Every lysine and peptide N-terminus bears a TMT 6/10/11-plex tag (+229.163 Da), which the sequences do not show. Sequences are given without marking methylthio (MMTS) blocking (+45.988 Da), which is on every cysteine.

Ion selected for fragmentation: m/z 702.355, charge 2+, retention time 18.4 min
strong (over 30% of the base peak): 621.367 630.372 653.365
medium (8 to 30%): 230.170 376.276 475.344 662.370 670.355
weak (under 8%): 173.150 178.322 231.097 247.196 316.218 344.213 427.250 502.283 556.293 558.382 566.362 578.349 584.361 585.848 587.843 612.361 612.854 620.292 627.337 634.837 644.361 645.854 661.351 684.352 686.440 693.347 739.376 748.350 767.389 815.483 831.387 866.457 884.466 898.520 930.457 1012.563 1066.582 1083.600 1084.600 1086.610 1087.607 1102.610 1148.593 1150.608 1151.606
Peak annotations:
376.276  y1
475.344  y2
344.213  b1
620.292  b3
748.350  b4
558.382  y3-H3PO4
686.440  y4-H3PO4
767.389  y4-NH3
815.483  y5-H3PO4
427.250  b2-CH4SO
556.293  b3-CH4SO
684.352  b4-CH4SO
831.387  b5-H3PO4
930.457  b6-H3PO4
316.218  a1
653.365  prec-H3PO4++
670.355  prec-CH4SO++
693.347  prec-H2O++
230.170  cleaved tag
Putative peptide: NM[+15.9949]EQT[+79.9663]VK
Assignment confidence: secure, 99%
Elemental formula: C50[13C]8H101N12[15N]2O21PS
Matched intensity: 36%
Backbone bonds with an ion: 5 of 6
Neutral mass: 1402.695 Da

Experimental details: This one is from Mus musculus. The study asks how the natural compound Corylin delays aging in mice, using proteome, phosphoproteome and lysine acetylome profiling of quadriceps, kidney and liver from male and female mice. Young, aged, and aged Corylin-treated mice are compared, with samples multiplexed by TMT 10-plex labeling alongside a pooled reference channel. These runs are the phosphoproteome part. The sample: strain: C57BL/6J; material: quadriceps muscle; extract: TiO2 phosphopeptide enrichment (acetyl-lysine flow-through); sex: male; mixed groups: young, aged, aged + Corylin, pooled reference. For digestion, trypsin was used. Tandem mass spectra were obtained on Orbitrap Fusion Lumos.